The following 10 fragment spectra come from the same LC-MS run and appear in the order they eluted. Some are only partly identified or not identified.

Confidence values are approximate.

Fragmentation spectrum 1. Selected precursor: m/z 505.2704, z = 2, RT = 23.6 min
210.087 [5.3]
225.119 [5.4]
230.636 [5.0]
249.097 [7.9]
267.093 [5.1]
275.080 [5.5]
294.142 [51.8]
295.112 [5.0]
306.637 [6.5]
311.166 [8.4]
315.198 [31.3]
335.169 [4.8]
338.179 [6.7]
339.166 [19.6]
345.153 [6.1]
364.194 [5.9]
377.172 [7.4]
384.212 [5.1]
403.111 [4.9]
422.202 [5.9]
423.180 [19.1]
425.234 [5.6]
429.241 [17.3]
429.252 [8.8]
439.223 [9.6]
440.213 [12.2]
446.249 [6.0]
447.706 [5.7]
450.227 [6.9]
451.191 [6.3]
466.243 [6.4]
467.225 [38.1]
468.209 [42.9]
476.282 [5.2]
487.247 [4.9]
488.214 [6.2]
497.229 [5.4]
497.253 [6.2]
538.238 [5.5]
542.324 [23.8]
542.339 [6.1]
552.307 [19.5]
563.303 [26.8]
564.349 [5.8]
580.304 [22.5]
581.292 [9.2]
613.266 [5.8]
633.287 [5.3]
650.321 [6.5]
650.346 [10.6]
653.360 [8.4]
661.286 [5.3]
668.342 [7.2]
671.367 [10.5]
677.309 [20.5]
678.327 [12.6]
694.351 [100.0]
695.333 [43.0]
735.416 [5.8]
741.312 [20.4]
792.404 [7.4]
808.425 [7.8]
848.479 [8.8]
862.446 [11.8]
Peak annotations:
315.198	y3
429.241	y4
542.324	y5
671.367	y6
339.166	b3
468.209	b4
581.292	b5
695.333	b6
792.404	b7
653.360	y6-H2O
384.212	y7-NH3++
451.191	b4-NH3
311.166	a3
440.213	a4
Peptide call: (-17.03)-QNLELNPAK 0.99
Formula: C44H72N12O15

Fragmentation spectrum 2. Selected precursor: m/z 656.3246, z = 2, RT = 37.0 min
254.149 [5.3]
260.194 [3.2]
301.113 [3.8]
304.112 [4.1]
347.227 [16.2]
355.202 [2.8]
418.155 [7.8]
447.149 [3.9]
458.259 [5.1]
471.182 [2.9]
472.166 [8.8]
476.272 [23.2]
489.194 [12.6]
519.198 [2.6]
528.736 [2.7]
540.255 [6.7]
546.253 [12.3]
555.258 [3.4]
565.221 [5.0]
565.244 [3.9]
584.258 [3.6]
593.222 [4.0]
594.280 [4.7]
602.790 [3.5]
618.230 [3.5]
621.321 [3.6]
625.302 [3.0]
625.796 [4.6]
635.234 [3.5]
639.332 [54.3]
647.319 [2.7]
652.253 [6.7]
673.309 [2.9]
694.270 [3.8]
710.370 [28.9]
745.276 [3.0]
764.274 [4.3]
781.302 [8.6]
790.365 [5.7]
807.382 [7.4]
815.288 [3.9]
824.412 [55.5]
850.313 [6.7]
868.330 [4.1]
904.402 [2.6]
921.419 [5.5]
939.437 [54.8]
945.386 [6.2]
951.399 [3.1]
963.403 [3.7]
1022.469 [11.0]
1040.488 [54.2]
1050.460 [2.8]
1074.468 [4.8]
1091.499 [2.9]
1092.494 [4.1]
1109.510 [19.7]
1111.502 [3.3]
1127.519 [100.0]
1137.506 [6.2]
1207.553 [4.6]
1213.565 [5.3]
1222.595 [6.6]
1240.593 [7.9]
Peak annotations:
260.194	y2
347.227	y3
476.272	y4
639.332	y5
710.370	y6
824.412	y7
939.437	y8
1040.488	y9
1127.519	y10
1240.593	y11
673.309	b7
458.259	y4-H2O
621.321	y5-H2O
807.382	y7-NH3
921.419	y8-H2O
1022.469	y9-H2O
1109.510	y10-H2O
555.258	y10-H2O++
1222.595	y11-H2O
254.149	b3-H2O
355.202	b4-H2O
584.258	b6-H2O
647.319	precursor-H2O++
301.113	internal DNA
304.112	internal STD
418.155	internal STDN
Peptide call: ALSTDNAYESLK 0.99
Formula: C56H90N14O22

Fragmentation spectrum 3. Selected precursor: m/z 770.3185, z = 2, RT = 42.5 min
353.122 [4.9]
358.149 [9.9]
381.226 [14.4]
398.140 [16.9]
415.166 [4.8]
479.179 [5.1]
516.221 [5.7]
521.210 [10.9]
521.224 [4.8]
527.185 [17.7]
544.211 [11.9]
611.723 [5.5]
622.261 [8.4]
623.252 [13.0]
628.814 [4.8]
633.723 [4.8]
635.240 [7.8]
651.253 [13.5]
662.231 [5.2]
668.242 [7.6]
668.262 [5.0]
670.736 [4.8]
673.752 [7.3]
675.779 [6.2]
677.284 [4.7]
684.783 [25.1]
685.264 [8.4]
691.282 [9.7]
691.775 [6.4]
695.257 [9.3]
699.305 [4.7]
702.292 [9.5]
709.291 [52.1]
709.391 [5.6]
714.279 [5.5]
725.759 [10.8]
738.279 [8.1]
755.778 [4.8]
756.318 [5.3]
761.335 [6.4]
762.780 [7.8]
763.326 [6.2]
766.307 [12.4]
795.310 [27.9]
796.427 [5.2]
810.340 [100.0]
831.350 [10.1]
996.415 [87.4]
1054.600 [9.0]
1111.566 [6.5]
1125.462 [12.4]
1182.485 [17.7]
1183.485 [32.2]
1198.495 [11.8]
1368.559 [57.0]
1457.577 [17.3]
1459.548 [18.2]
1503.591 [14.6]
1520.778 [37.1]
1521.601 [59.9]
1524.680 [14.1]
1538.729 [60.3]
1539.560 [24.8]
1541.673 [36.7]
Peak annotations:
521.210	y4
622.261	y5
709.291	y6
810.340	y7
996.415	y8
1125.462	y9
1182.485	y10
1368.559	y11
684.783	y11++
358.149	b3
415.166	b4
544.211	b5
831.350	b7
691.282	y6-H2O
675.779	y11-H2O++
398.140	b4-NH3
527.185	b5-NH3
516.221	a5
Peptide call: GNWGEWTSTC(+57.02)EGR 0.99
Formula: C64H90N20O23S

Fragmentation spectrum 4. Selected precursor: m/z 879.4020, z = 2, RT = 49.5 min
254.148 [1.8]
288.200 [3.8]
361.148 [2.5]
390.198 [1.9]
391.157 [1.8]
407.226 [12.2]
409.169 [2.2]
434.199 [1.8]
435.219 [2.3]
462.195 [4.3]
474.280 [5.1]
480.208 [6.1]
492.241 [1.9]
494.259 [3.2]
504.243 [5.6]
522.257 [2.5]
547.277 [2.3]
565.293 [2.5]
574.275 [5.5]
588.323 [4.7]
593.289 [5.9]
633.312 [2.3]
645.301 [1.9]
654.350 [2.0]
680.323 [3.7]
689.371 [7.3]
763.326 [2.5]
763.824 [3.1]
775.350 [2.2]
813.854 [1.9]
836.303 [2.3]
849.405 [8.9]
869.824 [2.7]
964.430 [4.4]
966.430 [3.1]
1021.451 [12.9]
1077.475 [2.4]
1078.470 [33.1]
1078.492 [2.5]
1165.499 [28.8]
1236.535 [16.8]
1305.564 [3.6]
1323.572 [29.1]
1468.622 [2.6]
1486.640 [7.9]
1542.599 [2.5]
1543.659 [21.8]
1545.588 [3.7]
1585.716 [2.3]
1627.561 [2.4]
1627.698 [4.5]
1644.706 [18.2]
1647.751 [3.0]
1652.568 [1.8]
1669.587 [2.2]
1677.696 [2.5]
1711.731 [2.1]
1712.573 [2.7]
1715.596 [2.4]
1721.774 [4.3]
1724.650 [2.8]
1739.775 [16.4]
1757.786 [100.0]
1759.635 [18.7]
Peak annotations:
288.200	y2
474.280	y3
588.323	y4
689.371	y5
849.405	y6
964.430	y7
1021.451	y8
1078.470	y9
1165.499	y10
1236.535	y11
1323.572	y12
1486.640	y13
1543.659	y14
1644.706	y15
435.219	b4
522.257	b5
593.289	b6
680.323	b7
1305.564	y12-H2O
1468.622	y13-H2O
763.326	y14-H2O++
763.824	y14-NH3++
1627.698	y15-NH3
813.854	y15-H2O++
254.148	b3-H2O
504.243	b5-H2O
407.226	a4
494.259	a5
565.293	a6
1757.786	precursor
409.169	internal TGYS
Peptide call: ITGYSASGGDC(+57.02)TNWIR 0.99
Formula: C74H112N22O26S

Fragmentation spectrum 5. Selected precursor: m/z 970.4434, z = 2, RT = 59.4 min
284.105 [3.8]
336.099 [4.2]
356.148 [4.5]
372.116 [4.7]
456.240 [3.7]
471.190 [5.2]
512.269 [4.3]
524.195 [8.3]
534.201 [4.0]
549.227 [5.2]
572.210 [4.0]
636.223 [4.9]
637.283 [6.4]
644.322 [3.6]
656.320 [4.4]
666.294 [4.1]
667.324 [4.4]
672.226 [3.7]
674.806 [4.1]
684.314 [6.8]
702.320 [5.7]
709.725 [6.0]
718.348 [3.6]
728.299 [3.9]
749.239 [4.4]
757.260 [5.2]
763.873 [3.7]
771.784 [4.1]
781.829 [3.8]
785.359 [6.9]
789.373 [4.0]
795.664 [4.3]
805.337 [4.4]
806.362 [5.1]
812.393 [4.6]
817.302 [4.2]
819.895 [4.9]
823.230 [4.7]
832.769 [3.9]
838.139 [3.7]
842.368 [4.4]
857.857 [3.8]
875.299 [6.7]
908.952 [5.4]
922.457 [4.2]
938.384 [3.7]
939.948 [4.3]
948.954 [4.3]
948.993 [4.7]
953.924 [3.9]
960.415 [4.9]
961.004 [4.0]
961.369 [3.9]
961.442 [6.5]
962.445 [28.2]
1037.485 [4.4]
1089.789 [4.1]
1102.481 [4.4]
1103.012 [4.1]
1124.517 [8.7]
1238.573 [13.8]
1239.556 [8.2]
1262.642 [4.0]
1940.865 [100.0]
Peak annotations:
524.195	y4
637.283	y5
1037.485	y9
1124.517	y10
1238.573	y11
819.895	y15++
702.320	b7
960.415	b10
962.445	y8-H2O
667.324	y12-H2O++
718.348	y13-NH3++
684.314	b7-H2O
961.442	precursor-H2O++
Peptide call: EGDSVTINSGLTEIM(+15.99)DDK 0.65; alternatively EGDSVTLNSGLTEIM(+15.99)DDK 0.25

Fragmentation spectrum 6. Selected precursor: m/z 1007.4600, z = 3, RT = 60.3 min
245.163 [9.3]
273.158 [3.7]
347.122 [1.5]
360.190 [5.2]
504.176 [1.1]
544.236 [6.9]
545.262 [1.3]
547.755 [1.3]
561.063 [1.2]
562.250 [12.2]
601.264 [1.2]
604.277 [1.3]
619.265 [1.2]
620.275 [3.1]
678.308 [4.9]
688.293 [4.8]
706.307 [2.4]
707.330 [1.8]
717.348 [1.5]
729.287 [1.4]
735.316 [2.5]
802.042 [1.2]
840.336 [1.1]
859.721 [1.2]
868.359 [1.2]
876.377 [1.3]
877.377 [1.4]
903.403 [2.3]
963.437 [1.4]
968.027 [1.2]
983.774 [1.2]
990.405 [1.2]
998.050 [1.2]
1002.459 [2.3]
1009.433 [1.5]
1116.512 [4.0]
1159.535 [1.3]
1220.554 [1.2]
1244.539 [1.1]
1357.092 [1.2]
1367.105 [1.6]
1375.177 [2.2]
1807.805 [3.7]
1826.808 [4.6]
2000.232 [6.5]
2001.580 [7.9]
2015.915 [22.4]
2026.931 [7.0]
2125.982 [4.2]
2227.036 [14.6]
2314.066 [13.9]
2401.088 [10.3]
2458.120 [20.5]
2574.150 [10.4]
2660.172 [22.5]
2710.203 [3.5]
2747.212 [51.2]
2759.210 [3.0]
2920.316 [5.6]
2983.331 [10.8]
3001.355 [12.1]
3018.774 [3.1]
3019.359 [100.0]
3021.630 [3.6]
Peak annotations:
1826.808	y16
963.437	y17++
2026.931	y18
2125.982	y19
2227.036	y20
2314.066	y21
2401.088	y22
2458.120	y23
2660.172	y25
620.275	b6
601.264	y5-NH3
1220.554	y23-H2O++
877.377	b9-H2O
347.122	internal SDGS
Peptide call: VFNSDGSSTVTVQSAGDTHHFDLNQDNK 0.90
Formula: C126H190N38O49

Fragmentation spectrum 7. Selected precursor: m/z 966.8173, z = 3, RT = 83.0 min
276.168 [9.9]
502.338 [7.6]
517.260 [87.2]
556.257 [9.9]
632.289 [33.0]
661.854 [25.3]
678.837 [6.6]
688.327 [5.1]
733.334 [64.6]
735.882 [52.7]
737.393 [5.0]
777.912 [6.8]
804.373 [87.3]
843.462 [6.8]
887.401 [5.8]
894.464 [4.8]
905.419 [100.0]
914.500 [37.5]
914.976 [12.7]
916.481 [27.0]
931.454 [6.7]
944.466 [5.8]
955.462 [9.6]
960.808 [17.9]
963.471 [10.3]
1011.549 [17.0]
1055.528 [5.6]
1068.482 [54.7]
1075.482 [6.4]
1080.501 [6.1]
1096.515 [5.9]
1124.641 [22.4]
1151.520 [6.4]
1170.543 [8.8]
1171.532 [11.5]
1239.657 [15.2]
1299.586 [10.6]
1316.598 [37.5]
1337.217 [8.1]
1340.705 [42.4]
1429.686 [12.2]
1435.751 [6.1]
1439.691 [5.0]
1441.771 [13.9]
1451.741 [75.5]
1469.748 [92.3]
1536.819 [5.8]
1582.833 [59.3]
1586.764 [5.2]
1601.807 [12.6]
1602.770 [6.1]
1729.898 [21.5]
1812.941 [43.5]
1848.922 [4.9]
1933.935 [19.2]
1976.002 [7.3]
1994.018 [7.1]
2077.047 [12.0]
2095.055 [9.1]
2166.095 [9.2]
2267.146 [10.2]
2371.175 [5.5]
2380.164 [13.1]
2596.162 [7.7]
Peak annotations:
517.260	y5
632.289	y6
733.334	y7
804.373	y8
905.419	y9
1068.482	y10
1316.598	y12
1429.686	y13
502.338	b4
843.462	b7
914.500	b8
1011.549	b9
1124.641	b10
1239.657	b11
1340.705	b12
1469.748	b13
1582.833	b14
1729.898	b15
1994.018	b17
2095.055	b18
2166.095	b19
2267.146	b20
887.401	y9-H2O
1151.520	y11-H2O
661.854	b12-H2O++
1451.741	b13-H2O
1812.941	b16-H2O
1976.002	b17-H2O
2077.047	b18-H2O
960.808	precursor-H2O+++
276.168	internal FK
556.257	internal PIDTE
Peptide call: IIFKPEDAPIDTELFTYTATDPDTGK 0.99
Formula: C132H200N28O45

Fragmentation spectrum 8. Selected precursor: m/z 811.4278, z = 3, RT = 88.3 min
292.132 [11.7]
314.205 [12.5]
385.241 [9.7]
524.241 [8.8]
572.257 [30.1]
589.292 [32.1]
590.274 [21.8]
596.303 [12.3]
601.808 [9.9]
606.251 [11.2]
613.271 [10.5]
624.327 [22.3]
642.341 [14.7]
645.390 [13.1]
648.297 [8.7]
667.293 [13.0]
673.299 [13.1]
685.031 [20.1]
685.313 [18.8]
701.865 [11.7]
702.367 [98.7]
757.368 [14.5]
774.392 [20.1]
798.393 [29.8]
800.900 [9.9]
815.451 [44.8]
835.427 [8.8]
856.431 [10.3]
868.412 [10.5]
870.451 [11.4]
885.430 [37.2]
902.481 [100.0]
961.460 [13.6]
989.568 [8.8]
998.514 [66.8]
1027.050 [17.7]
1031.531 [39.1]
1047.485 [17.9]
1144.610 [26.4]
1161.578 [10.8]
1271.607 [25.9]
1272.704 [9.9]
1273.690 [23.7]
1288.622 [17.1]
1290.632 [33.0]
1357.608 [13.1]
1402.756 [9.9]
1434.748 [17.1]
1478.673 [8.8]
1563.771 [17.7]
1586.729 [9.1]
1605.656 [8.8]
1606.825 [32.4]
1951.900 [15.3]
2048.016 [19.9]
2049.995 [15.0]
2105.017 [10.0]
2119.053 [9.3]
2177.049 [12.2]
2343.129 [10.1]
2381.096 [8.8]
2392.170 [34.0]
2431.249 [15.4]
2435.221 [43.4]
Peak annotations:
589.292	y5
702.367	y6
815.451	y7
902.481	y8
1434.748	y12
2048.016	y17
2119.053	y18
314.205	b3
385.241	b4
642.341	b6
757.368	b7
885.430	b8
998.514	b9
1161.578	b10
572.257	y5-NH3
624.327	b6-H2O
1271.607	b11-H2O
Peptide call: SILAQEDQIYQLQSILQANEK 0.99
Formula: C106H174N28O37

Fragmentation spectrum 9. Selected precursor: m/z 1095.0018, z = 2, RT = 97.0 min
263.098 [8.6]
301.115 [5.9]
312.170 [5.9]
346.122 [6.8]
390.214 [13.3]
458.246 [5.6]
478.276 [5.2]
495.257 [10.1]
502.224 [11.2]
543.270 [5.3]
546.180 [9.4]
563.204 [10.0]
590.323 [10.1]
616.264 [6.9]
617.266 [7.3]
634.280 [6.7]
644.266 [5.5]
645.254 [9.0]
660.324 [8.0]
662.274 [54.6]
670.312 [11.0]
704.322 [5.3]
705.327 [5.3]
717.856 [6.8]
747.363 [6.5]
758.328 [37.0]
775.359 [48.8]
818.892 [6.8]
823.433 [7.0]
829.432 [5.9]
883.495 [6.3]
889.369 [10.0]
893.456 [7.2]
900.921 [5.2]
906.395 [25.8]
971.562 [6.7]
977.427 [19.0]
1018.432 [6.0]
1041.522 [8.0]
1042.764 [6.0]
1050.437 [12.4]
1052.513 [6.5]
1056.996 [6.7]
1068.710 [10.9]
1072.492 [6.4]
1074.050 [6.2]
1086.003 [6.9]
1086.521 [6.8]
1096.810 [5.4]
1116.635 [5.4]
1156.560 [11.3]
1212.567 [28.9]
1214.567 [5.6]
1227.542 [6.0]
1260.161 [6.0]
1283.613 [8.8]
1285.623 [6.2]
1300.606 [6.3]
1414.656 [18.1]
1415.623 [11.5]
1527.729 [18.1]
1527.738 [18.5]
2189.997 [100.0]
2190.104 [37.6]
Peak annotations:
390.214	y3
590.323	y5
1212.567	y11
1283.613	y12
1414.656	y13
1527.729	y14
263.098	b2
563.204	b5
662.274	b6
775.359	b7
906.395	b8
977.427	b9
546.180	b5-NH3
644.266	b6-H2O
645.254	b6-NH3
758.328	b7-NH3
889.369	b8-NH3
634.280	a6
747.363	a7
1086.003	precursor-H2O++
301.115	internal ADN
Peptide call: DFADNVLMAGDYMGVVTGWK 0.90
Formula: C98H145N23O30S2

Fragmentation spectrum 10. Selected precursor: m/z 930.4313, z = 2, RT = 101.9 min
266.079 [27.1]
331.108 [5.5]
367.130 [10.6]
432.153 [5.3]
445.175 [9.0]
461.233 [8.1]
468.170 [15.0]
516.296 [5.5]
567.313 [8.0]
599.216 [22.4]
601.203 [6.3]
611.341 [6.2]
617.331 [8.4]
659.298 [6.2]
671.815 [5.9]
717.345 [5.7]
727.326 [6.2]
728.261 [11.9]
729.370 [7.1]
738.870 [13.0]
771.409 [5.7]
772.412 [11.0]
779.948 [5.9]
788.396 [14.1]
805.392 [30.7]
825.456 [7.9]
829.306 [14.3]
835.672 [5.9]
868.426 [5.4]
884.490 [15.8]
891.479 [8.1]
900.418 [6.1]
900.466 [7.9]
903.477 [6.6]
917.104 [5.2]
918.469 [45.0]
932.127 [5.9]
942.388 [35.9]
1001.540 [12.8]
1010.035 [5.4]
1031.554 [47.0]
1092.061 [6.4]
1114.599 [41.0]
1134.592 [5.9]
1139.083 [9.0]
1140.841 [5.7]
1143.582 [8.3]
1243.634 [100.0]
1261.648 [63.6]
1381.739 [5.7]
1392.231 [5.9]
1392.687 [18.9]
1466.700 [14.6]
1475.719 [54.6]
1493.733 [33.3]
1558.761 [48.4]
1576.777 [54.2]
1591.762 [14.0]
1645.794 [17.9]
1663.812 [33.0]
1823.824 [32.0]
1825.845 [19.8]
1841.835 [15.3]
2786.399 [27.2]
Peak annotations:
266.079	y2
367.130	y3
468.170	y4
599.216	y5
728.261	y6
829.306	y7
942.388	y8
805.392	b8
918.469	b9
1031.554	b10
1261.648	b12
1392.687	b13
1493.733	b14
900.466	b9-H2O
1114.599	b11-H2O
1243.634	b12-H2O
1475.719	b14-H2O
1576.777	b15-H2O
1663.812	b16-H2O
Peptide call: FPGTSLMAILTEMTTSC(+57.02) 0.98
Formula: C79H130N18O27S3

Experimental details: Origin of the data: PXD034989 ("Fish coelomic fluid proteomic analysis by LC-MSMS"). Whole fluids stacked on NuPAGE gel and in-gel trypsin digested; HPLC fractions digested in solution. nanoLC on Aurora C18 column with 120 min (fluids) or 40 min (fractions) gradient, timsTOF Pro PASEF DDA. The digest was prepared with trypsin. Data acquired on timsTOF Pro.